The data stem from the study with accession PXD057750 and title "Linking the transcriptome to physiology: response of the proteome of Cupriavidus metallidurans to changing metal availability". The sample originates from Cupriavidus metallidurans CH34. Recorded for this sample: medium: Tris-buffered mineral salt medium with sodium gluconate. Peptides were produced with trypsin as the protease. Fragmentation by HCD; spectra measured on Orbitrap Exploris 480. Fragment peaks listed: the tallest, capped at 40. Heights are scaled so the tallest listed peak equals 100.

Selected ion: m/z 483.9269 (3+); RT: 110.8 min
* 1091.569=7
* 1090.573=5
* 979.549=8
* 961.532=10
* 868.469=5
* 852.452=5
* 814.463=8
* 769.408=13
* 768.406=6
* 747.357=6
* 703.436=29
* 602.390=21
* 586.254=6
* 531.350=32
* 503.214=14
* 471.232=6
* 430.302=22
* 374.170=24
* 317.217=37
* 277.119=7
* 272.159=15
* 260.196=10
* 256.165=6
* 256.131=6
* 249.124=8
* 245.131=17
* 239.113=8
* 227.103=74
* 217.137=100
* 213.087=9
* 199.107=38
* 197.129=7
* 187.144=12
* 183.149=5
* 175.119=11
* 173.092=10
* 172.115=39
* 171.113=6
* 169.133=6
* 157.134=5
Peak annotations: 260.196 [y2 +LK] | 317.217 [y3 +G] | 430.302 [y4 +L] | 531.350 [y5 +T] | 602.390 [y6 +A] | 703.436 [y7 +T] | 979.549 [y9 +FE] | 245.131 [b2 +ML] | 471.232 [b4 +PE] | 814.463 [y8-H2O] | 961.532 [y9-H2O] | 1090.573 [y10-H2O] | 1091.569 [y10-NH3] | 217.137 [a2] | 171.113 [int(LG)] | 173.092 [int(TA)] | 199.107 [int(PE-CO)] | 227.103 [int(PE)] | 249.124 [int(EF-CO)] | 272.159 [int(TLG)] | 277.119 [int(EF)] | 374.170 [int(PEF)] | 503.214 [int(PEFE)]
Suggested sequence: MLPEFETATLGLK (0.99)
PTMs: none; Formula: C66H108N14O20S; Share of listed intensity explained: 76%; Species: Cupriavidus metallidurans; Observed mass: 1448.759 Da